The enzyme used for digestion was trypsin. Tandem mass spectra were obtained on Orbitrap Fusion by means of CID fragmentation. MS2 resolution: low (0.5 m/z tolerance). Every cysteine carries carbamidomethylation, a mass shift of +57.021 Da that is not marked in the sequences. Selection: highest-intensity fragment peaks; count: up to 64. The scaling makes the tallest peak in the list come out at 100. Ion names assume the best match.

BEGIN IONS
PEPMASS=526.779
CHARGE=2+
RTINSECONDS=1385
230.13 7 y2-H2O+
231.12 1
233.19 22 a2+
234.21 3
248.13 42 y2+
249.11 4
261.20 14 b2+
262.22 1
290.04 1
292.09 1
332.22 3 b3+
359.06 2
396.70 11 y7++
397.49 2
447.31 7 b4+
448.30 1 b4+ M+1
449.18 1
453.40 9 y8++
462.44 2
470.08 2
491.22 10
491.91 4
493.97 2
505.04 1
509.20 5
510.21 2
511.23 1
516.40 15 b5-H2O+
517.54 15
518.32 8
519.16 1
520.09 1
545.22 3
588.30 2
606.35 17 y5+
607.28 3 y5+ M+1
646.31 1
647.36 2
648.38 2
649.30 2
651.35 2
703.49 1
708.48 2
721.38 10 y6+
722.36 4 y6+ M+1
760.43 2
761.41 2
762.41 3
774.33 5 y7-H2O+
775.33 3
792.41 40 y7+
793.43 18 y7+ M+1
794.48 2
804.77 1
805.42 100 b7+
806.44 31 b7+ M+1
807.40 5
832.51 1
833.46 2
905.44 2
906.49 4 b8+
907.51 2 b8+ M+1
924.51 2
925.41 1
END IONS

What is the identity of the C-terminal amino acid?
Lysine, symbol K.

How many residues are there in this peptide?
Peptide length = 9 residues.

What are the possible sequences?
FLADSRDTK
Confidence: 99%
Next best: -

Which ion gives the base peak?
m/z 805.42 is due to b7+, that is, the first 7 residues (FLADSRD), charge 1+.